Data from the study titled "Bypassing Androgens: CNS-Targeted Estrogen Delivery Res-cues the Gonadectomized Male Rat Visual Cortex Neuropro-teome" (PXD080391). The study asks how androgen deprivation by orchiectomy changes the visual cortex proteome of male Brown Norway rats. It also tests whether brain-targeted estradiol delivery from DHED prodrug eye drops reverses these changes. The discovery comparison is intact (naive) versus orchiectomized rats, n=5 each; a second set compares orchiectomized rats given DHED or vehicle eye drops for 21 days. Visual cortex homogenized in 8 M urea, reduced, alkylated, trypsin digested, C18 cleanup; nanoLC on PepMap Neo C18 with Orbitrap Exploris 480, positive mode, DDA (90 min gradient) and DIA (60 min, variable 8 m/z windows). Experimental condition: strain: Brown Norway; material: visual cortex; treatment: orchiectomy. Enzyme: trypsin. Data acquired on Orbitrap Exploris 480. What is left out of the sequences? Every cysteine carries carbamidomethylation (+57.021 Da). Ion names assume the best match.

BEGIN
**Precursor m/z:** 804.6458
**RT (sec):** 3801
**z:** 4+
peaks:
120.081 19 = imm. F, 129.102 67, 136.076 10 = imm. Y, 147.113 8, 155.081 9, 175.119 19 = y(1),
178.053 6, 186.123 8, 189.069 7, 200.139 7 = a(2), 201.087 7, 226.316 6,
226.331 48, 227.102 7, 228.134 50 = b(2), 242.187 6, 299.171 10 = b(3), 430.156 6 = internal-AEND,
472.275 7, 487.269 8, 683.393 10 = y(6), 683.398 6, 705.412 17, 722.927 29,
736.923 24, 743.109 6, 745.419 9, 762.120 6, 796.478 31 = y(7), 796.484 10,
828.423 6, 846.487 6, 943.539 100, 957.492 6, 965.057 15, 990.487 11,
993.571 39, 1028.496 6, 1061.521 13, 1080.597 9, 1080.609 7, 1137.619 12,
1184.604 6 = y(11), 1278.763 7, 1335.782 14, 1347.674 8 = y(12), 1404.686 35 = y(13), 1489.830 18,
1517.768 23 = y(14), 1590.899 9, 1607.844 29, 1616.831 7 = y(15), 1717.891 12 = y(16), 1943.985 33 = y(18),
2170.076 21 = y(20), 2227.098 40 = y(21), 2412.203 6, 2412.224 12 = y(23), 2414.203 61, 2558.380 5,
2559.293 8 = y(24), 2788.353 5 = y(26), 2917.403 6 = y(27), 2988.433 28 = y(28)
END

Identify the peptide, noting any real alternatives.
VQAENDFGKGPEPETVIGYSGEDLPSAPRR - 99%